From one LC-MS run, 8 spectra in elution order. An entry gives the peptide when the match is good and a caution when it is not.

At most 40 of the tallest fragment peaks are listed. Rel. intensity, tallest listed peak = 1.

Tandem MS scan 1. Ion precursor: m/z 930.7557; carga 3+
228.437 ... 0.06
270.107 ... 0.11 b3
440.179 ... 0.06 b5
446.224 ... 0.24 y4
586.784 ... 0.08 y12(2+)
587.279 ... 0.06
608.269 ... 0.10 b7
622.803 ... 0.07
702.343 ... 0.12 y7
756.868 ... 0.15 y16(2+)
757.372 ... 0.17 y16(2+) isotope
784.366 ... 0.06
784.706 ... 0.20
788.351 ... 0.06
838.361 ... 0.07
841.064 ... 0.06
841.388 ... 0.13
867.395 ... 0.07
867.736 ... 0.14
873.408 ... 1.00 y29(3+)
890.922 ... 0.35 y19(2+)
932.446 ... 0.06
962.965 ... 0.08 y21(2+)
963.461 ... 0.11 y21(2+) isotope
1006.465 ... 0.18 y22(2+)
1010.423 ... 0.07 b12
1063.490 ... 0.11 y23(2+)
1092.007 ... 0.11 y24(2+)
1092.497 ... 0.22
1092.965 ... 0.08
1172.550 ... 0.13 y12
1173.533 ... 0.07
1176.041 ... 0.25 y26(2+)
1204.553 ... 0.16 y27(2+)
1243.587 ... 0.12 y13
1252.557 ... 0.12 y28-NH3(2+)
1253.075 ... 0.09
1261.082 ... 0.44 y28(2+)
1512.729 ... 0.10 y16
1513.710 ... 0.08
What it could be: {"DGPP[Oxidation]GPAGNSGSPGNP[Oxidation]GVAGP[Oxidation]KGDAGQP[Oxidation]GEK": "40%"}

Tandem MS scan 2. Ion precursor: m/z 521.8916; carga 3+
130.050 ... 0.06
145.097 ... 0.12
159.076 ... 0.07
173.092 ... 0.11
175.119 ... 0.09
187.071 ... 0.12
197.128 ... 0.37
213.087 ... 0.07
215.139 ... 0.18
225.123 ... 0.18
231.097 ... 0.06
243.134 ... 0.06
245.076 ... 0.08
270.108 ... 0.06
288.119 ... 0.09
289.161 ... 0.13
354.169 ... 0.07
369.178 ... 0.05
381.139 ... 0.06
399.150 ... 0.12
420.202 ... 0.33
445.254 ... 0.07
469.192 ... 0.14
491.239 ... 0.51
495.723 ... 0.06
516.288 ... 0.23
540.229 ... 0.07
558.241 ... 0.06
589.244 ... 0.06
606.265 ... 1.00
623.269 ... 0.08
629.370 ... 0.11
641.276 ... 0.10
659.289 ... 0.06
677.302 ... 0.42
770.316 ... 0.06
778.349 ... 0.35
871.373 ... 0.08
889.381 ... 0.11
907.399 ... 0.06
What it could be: unknown

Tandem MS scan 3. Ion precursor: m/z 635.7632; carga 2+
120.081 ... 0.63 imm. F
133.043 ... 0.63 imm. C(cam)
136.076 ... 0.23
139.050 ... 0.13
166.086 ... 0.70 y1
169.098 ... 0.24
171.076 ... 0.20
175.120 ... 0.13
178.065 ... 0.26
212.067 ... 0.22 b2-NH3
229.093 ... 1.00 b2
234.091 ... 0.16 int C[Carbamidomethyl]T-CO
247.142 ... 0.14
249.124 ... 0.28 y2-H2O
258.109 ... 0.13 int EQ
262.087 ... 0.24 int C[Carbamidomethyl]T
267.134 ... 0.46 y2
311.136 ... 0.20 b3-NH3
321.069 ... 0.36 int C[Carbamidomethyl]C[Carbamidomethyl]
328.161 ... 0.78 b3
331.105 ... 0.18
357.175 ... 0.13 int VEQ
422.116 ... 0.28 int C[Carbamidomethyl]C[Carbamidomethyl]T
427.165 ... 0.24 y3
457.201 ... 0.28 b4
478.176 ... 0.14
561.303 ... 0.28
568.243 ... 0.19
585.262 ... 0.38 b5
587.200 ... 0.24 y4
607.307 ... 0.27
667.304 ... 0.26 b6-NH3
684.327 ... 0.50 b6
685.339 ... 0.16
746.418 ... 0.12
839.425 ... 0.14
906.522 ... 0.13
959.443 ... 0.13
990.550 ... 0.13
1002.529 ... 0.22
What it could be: {"NNVEQVC[Carbamidomethyl]C[Carbamidomethyl]TF": "99%"}
Bond coverage: 8 of 9
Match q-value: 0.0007
Protein match: Collagen alpha-1(VI) chain (Col6a1, D3ZUL3)

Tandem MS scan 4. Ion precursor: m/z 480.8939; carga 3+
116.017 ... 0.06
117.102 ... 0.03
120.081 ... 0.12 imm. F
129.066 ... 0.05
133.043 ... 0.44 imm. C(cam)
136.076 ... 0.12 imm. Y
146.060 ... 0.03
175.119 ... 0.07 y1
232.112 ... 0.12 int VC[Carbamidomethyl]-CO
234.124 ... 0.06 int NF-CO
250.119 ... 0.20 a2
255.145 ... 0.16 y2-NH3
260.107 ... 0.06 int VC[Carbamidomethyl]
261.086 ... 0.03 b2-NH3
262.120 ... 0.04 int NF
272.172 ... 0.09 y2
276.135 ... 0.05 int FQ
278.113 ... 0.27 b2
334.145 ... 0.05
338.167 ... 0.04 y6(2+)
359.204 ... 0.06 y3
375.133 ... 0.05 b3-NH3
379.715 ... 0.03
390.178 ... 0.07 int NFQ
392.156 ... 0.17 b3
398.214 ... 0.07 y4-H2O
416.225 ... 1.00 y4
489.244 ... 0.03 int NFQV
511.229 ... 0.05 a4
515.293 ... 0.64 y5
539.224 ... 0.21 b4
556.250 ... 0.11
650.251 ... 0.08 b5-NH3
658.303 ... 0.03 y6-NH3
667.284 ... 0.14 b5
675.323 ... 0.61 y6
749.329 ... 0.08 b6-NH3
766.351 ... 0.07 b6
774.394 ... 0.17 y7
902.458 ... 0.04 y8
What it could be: {"NYNFQVC[Carbamidomethyl]VGSPR": "99%"}
Bond coverage: 10 of 11
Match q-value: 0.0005
Protein match: Mast cell protease 1 (Mcpt1, P09650)

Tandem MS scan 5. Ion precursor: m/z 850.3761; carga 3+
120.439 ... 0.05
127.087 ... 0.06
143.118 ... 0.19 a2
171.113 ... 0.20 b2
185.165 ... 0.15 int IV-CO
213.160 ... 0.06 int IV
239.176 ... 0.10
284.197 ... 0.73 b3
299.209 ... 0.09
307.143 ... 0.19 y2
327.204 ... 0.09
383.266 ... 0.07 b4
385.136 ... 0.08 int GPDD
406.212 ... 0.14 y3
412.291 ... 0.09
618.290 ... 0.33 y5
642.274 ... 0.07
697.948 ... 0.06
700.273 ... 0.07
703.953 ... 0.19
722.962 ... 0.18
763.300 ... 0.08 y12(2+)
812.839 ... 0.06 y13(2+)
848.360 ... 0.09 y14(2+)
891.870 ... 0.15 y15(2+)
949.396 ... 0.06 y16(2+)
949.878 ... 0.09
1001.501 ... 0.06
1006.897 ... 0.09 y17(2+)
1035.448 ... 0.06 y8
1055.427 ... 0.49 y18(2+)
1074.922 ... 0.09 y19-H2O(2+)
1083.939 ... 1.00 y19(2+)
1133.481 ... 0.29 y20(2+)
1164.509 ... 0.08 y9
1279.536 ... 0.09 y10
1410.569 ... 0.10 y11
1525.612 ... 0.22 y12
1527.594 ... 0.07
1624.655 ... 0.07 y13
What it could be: {"GIIVGPDDSAVDMDEC[Carbamidomethyl]KEPDVC[Carbamidomethyl]K": "99%"}
Bond coverage: 17 of 22
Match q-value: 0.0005
Protein match: Fibrillin-1 (Fbn1, A6HPX0)

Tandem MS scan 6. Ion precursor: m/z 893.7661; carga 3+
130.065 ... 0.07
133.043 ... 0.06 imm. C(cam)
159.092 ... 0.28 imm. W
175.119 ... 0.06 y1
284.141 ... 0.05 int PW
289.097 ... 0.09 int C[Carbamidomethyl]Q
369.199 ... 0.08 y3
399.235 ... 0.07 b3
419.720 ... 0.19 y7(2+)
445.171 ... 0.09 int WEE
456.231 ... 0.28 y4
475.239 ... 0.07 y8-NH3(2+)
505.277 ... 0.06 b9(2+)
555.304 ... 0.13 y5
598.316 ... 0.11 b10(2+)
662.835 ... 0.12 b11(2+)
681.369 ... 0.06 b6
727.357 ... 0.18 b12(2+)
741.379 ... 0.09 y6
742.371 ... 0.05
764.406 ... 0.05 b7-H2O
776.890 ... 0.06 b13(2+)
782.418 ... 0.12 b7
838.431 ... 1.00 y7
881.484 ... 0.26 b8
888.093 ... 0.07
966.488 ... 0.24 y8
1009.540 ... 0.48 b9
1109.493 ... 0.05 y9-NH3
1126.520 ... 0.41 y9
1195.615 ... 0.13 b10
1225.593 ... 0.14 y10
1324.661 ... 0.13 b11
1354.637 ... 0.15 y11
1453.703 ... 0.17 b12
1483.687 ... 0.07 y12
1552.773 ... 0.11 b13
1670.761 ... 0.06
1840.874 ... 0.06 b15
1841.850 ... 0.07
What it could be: {"EIRPNATVQWEEVC[Carbamidomethyl]QPWVSGHR as its M+1 isotope": "99%"}
Bond coverage: 16 of 21
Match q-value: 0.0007
Protein match: Coagulation factor XIII A chain (F13a1, O08619)

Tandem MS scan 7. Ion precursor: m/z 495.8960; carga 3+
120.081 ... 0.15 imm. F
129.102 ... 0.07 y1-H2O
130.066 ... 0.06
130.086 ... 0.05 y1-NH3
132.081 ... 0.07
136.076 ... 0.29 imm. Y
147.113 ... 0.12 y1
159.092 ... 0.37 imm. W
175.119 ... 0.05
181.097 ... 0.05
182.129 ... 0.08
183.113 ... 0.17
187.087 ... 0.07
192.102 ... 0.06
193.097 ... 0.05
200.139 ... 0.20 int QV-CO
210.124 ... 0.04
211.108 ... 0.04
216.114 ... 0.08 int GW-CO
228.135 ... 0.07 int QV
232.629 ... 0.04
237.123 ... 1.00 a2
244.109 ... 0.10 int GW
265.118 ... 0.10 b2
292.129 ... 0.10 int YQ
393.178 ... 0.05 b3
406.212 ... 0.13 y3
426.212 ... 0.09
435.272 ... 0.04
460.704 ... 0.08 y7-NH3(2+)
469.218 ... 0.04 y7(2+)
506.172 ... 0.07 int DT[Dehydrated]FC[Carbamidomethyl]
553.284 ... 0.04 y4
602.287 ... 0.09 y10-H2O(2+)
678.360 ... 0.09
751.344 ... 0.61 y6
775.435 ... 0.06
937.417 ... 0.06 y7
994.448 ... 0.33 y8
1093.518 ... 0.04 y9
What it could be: {"TYQVGWDT[Dehydrated]FC[Carbamidomethyl]VK": "60%", "TYQVGWD[Dehydrated]TFC[Carbamidomethyl]VK": "30%"}
The doubt is over which residue is modified.
Protein match: Collagen type XII alpha 1 chain (Col12a1, A0A0G2KAJ7)

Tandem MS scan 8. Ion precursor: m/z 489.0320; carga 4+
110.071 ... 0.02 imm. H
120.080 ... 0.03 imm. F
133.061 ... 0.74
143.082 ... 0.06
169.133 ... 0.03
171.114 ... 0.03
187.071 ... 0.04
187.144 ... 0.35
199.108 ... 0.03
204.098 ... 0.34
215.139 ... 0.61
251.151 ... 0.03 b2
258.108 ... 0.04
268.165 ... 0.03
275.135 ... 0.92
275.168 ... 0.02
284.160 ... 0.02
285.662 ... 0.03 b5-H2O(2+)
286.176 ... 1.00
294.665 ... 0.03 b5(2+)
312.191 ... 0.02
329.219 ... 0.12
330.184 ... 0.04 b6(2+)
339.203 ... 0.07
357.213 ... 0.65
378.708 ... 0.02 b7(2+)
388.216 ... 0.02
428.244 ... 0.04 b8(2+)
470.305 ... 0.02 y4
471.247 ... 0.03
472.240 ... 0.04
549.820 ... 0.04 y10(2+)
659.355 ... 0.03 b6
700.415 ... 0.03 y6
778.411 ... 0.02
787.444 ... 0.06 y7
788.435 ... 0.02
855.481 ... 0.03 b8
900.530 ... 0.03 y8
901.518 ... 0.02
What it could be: {"HLLHSAPVPTLSFT[Dehydrated]PVVR": "30%", "HLLHSAPVPTLS[Dehydrated]FTPVVR": "5%"}
The doubt is over which residue is modified.

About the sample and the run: Species: Rattus norvegicus. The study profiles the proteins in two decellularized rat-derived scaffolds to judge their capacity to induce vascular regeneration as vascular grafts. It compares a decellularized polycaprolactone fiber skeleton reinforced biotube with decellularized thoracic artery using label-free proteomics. Proteins were cut into peptides with trypsin. The instrument was Orbitrap Fusion, and the fragmentation method was HCD.